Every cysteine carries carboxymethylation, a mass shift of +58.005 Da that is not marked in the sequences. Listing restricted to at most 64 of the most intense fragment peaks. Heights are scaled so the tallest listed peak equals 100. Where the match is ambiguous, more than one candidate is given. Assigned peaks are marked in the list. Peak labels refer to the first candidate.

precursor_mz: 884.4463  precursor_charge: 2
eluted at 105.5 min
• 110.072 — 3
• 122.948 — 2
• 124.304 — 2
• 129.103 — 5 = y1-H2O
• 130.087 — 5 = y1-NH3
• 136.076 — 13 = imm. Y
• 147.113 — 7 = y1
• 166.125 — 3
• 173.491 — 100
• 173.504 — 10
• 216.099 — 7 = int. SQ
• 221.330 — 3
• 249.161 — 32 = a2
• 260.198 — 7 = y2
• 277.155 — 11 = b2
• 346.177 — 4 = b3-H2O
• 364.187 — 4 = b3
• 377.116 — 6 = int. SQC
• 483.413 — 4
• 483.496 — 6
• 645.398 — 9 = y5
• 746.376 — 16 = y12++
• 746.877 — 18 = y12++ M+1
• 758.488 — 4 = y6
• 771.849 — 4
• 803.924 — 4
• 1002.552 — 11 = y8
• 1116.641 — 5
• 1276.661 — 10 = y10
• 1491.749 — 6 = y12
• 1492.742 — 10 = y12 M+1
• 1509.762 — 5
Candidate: YISQCIDEIKQELK
ID confidence: 0.99
Could also be: none
Formula: C77H126N18O27S; Explained intensity: 55%; Backbone bonds with an ion: 8 of 13; From protein: AP-3 complex subunit delta-1 (AP3D1, O14617); Species: Homo sapiens

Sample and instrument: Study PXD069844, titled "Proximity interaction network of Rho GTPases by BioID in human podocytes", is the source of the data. Species of origin: Homo sapiens. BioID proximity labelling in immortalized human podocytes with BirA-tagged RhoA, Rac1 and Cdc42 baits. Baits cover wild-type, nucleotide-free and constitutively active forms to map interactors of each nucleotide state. Recorded for this sample: material: immortalized podocytes, streptavidin pulldown; treatment: BioID bait Cdc42; genotype: wild type. Proteolysis was carried out with trypsin. Measured on Orbitrap Fusion.